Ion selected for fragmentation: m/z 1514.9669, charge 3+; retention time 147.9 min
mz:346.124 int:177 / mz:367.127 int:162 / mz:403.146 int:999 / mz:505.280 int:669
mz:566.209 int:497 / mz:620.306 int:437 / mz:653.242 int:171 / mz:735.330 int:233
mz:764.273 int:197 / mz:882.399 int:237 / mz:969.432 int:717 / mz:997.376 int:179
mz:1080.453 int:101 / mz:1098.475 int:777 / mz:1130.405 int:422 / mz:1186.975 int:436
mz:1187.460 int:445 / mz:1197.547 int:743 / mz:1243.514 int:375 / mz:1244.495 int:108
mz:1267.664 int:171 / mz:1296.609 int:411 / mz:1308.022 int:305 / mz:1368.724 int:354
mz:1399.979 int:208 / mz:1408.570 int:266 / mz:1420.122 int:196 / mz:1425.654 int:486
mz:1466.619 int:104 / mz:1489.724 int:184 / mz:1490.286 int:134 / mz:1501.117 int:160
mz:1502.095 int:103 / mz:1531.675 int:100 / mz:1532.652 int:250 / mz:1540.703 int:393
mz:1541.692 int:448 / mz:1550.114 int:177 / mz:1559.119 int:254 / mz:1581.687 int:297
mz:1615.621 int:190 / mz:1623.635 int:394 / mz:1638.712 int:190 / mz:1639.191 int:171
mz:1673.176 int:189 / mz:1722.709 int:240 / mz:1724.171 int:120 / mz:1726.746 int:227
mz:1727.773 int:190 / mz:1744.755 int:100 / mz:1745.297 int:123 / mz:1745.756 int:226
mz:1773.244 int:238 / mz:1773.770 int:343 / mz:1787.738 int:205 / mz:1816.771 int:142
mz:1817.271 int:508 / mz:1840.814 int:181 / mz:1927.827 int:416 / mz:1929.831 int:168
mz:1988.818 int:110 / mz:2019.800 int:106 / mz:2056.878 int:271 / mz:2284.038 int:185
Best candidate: no reliable match

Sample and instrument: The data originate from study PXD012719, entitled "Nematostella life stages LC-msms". Taxon: Nematostella vectensis. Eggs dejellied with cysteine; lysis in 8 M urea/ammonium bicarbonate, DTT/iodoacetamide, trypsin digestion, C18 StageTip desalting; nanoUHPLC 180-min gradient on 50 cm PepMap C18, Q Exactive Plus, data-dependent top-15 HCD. Proteolytic enzyme: trypsin. Fragmentation method: HCD.